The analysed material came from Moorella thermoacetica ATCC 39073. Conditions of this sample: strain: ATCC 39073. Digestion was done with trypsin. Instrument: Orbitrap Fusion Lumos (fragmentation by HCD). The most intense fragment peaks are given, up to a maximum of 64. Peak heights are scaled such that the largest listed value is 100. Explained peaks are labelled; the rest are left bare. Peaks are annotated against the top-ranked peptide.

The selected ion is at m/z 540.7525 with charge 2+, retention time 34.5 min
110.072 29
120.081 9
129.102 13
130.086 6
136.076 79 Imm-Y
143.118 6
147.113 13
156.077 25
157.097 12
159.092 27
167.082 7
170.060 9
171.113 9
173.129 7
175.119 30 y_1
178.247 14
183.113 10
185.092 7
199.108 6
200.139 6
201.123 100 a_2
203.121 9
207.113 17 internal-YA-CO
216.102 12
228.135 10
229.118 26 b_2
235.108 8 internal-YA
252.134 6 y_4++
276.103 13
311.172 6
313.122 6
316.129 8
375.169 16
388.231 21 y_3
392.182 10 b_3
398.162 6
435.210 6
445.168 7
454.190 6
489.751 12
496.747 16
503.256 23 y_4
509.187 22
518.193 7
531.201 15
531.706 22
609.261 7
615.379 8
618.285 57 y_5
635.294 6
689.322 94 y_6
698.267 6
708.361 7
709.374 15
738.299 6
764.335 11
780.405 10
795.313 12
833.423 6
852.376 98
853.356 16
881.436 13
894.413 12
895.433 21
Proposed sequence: DLYADDVNR
Conf.: near certain
Calculated monoisotopic mass: 1079.4884 Da
Backbone bonds with an ion: 6 of 8
Neutral mass: 1079.490 Da
Order not fixed by the main ion series: D1-L2, V7-N8